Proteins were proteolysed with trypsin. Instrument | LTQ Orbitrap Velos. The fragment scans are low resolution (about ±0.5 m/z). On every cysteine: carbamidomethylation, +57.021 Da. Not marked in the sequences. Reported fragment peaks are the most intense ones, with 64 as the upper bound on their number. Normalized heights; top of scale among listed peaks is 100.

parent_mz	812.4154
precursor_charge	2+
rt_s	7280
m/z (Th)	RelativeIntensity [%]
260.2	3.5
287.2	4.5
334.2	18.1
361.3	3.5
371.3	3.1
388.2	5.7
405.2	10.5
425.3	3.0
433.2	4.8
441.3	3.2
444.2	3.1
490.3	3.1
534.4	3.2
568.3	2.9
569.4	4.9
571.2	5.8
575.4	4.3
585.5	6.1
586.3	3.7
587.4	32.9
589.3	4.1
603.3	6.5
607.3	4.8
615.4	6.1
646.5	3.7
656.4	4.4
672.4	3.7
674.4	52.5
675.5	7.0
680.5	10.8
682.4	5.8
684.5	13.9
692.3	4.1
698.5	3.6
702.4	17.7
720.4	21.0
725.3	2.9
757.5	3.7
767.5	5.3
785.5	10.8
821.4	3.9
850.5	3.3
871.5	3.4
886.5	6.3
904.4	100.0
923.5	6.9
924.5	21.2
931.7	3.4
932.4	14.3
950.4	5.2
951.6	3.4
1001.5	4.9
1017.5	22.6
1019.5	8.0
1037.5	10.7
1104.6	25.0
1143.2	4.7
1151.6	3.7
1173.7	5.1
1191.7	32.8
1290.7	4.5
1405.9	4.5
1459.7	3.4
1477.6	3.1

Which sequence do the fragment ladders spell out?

The 2+ precursor ion, m/z 812.4154, has neutral mass 1622.816 Da.

Reading from the C-terminal end, the y series starts at water plus a proton (19.018):
y2 260.2: +241.2 = a gap that could be K/Q + L/I
y3 361.3: +101.1 = T
y4 490.3: +129.0 = E
y5 587.4: +97.1 = P
y6 674.4: +87.0 = S
y8 904.4: +230.0 = a gap that could be D + D, or E + T, or M + V
y9 1017.5: +113.1 = L/I
y10 1104.6: +87.1 = S
y11 1191.7: +87.1 = S
y12 1290.7: +99.0 = V
y13 1405.9: +115.2 = D
The last y ion falls 217.9 short of MH+, which corresponds to a gap that could be A + F, or A + M(+15.99), or M + S

b ions: N-terminus first, starting mass one proton (1.007):
b(n) 334.2: +333.2 = a gap that could be F + W, or M(+15.99) + W
b(n) 433.2: +99.0 = V
b(n) 607.3: +174.1 = a gap consistent with S + S
b(n) 720.4: +113.1 = L/I
b(n) 821.4: +101.0 = T
b(n) 950.4: +129.0 = E
b(n) 1037.5: +87.1 = S
b(n) 1477.6: +440.1 = a stretch that the mass alone does not identify
From the last b ion to the whole peptide (MH+ - H2O): 128.2 = K/Q

Between the cleavages of b 1477.6 and y 260.2, by the precursor mass: 113.0 = L/I

From these steps alone: [217.9 Da]DVSSLTESPETL(K/Q). Any L could be I.

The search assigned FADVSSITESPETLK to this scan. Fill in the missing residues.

217.9 Da is FA, whose residues add up to 218.106.
Whole peptide: calculated 1622.804 Da, measured 1622.816.

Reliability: high, 99%
Assignments: 260.2: y2 | 361.3: y3 | 490.3: y4 | 587.4: y5 | 674.4: y6 | 904.4: y8 | 1017.5: y9 | 1104.6: y10 | 1191.7: y11 | 1290.7: y12 | 1405.9: y13 | 334.2: b3 | 433.2: b4 | 607.3: b6 | 720.4: b7 | 821.4: b8 | 950.4: b9 | 1037.5: b10 | 1477.6: b14 | 569.4: y5-H2O | 656.4: y6-H2O | 785.5: y7-H2O | 886.5: y8-H2O | 1173.7: y11-H2O | 589.3: b6-H2O | 702.4: b7-H2O | 932.4: b9-H2O | 1019.5: b10-H2O | 405.2: a4 | 675.5: y6 13C